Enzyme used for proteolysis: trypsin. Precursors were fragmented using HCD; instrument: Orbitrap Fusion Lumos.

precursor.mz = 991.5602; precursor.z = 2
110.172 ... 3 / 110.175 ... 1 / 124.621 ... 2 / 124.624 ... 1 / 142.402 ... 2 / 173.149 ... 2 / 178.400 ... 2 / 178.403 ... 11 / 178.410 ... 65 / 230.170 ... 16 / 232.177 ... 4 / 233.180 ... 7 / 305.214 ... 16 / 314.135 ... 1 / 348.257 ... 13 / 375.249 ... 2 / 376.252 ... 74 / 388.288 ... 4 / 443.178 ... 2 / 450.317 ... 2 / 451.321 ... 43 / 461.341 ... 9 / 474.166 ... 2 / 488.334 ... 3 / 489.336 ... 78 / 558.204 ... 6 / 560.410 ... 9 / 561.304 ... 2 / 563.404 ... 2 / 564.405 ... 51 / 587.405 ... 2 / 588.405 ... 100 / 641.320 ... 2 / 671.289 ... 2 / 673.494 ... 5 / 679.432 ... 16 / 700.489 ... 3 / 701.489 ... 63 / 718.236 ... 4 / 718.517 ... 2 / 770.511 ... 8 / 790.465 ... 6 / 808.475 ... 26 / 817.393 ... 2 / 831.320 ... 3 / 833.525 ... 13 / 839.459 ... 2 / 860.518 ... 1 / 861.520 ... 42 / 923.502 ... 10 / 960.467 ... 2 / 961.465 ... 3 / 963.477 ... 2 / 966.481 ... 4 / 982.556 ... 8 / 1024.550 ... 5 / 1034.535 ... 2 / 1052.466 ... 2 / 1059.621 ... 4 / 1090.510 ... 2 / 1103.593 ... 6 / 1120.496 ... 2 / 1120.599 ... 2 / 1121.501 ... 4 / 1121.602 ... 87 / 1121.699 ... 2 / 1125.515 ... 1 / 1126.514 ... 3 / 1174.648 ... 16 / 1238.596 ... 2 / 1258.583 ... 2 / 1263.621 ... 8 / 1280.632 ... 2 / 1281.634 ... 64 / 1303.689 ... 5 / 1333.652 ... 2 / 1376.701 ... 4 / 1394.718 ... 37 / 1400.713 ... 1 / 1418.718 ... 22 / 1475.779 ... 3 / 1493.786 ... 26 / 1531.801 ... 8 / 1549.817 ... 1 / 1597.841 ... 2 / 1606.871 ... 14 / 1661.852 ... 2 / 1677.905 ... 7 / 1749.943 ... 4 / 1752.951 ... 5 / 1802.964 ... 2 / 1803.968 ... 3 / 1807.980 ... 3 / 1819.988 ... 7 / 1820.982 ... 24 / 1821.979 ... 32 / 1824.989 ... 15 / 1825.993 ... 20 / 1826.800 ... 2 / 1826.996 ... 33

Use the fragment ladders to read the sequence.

The 2+ precursor ion, m/z 991.5602, has neutral mass 1981.106 Da.

y ladder, read from the C-terminal end, beginning with water plus a proton (19.018):
y1 451.321: +432.303 = K(+304.21)
y2 564.405: +113.084 = L/I
y3 679.432: +115.027 = D
y4 808.475: +129.043 = E
y5 923.502: +115.027 = D
y6 1024.550: +101.048 = T
y7 1121.602: +97.052 = P
y8 1281.634: +160.032 = C(+57.02)
y9 1394.718: +113.084 = L/I
y10 1493.786: +99.068 = V
y11 1606.871: +113.085 = L/I
From the last y ion up to MH+: 375.24 = A with the terminal +304.21

From a start of one proton (1.007), the b ions read from the N-terminal end:
b1 376.252: +375.245 = A with the terminal +304.21
b2 489.336: +113.084 = L/I
b3 588.405: +99.069 = V
b4 701.489: +113.084 = L/I
b5 861.520: +160.031 = C(+57.02)
b7 1059.621: +198.101 = a gap, perhaps P + T
b8 1174.648: +115.027 = D
b9 1303.689: +129.041 = E
b10 1418.718: +115.029 = D
b11 1531.801: +113.083 = L/I
From the last b ion to the whole peptide (MH+ - H2O): 432.30 = K(+304.21)

The matched peptide reads (+304.21)-AIVIC(+57.02)PTDEDLK(+304.21) and has a calculated mass of 1981.105 Da. Caveat: nothing in these steps tells L from I.

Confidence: confident
Fragment ions: 588.405: b3, 1121.602: y7, 489.336: b2, 376.252: b1, 1281.634: y8, 701.489: b4, 564.405: y2, 451.321: y1, 861.520: b5, 1394.718: y9, 808.475: y4, 1493.786: y10, 1418.718: b10, 305.214: cleaved tag, 1174.648: b8, 679.432: y3, 1606.871: y11, 833.525: a5, 348.257: a1, 923.502: y5, 461.341: a2, 560.410: a3, 1263.621: y8-H2O, 982.556: p-H2O^2+, 1531.801: b11, 1103.593: y7-H2O, 558.204: internal-PTDED, 790.465: y4-H2O, 1303.689: b9, 673.494: a4, 1024.550: y6, 1376.701: y9-H2O, 1059.621: b7, 1475.779: y10-H2O, 561.304: y7^2+, 671.289: internal-PTDEDL, 641.320: y8^2+, 443.178: internal-PTDE, 474.166: internal-C(+57.02)PTD, 314.135: internal-PTD, 1400.713: b10-H2O